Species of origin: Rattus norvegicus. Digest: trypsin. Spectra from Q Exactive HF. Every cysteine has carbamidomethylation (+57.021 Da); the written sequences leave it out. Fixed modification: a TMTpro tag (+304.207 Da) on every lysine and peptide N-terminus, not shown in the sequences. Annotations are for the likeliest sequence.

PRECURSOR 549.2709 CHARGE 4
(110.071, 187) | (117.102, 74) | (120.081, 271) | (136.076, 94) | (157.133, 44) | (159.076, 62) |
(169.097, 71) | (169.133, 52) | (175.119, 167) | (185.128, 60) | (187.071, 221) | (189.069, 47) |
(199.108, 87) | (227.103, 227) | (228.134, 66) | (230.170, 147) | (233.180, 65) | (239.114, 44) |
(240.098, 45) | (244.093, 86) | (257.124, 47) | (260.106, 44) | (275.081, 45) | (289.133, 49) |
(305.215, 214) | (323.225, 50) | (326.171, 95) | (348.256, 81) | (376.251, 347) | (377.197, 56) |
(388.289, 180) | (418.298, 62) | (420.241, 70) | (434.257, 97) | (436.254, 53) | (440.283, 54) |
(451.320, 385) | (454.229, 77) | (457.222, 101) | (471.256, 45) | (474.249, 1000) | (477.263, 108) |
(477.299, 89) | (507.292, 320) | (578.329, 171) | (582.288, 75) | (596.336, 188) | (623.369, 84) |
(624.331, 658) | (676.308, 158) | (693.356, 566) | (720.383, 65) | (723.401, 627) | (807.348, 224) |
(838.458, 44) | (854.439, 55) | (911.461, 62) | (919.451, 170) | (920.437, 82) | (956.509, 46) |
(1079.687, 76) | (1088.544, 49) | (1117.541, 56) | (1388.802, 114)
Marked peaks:
  175.119 y1 +R
  377.197 y3 +AM
  474.249 y4 +P
  676.308 y6 +SD
  807.348 y7 +M
  920.437 y8 +I
  376.251 b1 +A
  507.292 b2 +M
  578.329 b3 +A
  693.356 b4 +D
  919.451 b6 +PE
  289.133 y2-NH3
  457.222 y4-NH3
  348.256 a1
  326.171 internal-PEV
  454.229 internal-PEVQ
  582.288 internal-PEVQQ
  305.215 whole tag
Sequence: AMADPEVQQIMSDPAMR 99%
Calculated mass: 2193.0553 Da; Share of listed intensity explained: 42%; Bonds covered: 11 of 16; Source protein: Stress-induced-phosphoprotein 1 (Stip1, O35814); Organism: Rattus norvegicus; Observed mass: 2193.054 Da; Order not shown by the fragments: P5-E6, V7-Q9, S12-D13, A15-M16